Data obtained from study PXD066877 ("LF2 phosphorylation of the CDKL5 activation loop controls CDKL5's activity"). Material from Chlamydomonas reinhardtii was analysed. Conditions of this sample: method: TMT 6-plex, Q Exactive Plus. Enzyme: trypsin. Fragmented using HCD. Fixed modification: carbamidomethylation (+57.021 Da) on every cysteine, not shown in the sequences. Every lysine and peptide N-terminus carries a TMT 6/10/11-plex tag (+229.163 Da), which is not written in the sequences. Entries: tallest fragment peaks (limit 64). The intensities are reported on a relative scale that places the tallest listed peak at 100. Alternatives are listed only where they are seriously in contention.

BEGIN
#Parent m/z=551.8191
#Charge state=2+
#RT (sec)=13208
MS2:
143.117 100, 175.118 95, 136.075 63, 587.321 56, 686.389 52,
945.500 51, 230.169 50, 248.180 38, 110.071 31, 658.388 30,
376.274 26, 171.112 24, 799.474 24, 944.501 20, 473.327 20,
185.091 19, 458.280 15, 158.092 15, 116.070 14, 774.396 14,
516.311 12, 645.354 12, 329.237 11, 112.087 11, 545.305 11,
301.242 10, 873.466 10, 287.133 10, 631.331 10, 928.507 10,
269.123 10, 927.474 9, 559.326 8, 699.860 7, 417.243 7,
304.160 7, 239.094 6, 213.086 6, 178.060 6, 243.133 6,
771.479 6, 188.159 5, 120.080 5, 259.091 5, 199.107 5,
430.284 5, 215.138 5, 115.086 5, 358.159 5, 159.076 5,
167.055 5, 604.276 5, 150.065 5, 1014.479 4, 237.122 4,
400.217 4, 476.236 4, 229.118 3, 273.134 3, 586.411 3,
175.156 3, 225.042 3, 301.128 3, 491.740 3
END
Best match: VEEVLER (prob. 99%)
Modified residues: only the fixed ones | Monoisotopic mass: 1101.6233 Da | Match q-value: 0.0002 | Protein match: WH1 domain-containing protein (CHLRE_07g339250v5, A0A2K3DKF3) | Protein positions: 113-119 | Order not shown by the fragments: none
Peak annotations:
112.087	immonium R-17
158.092	y1-17
175.118	y1
230.169	intact tag
287.133	y2-17
301.242	a1
304.160	y2
329.237	b1
358.159	int EEV
400.217	y3-17
417.243	y3
430.284	a2
458.280	b2
516.311	y4
559.326	a3
587.321	b3
645.354	y5
686.389	b4
771.479	a5
774.396	y6
799.474	b5
928.507	b6